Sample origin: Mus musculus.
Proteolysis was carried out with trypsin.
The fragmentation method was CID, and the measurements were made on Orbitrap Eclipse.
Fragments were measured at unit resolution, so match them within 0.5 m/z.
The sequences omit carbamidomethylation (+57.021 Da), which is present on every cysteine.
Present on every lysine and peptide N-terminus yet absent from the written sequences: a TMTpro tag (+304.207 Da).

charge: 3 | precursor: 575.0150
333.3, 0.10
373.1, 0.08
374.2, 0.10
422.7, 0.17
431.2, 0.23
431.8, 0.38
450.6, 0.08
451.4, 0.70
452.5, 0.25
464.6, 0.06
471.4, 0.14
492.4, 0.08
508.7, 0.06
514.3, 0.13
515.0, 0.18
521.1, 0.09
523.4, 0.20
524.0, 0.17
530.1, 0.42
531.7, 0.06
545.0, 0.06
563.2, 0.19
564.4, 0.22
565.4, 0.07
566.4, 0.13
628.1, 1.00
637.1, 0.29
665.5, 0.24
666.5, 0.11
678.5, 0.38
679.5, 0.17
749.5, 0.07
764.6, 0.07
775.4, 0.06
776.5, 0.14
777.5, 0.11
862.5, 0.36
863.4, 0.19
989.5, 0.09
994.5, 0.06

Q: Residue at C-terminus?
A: The residue is lysine (K).

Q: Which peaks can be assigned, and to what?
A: 451.4 (y1), 564.4 (y2), 665.5 (y3), 333.3 (y3++), 764.6 (y4), 431.2 (y5++), 523.4 (y7++), 678.5 (b3), 775.4 (b4), 862.5 (b5), 530.1 (b7++), 637.1 (b9++), 471.4 (b6-H2O++), 628.1 (b9-H2O++), 452.5 (y1 M+1), 565.4 (y2 M+1), 666.5 (y3 M+1), 679.5 (b3 M+1), 863.4 (b5 M+1)

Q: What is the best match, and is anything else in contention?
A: EPFPSPVTIK [99%]

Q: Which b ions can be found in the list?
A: b3, b4, b5, b7 and b9.

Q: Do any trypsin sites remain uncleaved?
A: None present.

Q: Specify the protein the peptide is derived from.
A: Voltage-dependent calcium channel subunit alpha-2/delta-1 (Cacna2d1, O08532), residues 25 to 34.

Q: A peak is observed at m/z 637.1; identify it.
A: m/z 637.1 represents b9++, namely the first 9 residues (EPFPSPVTI), charge 2+.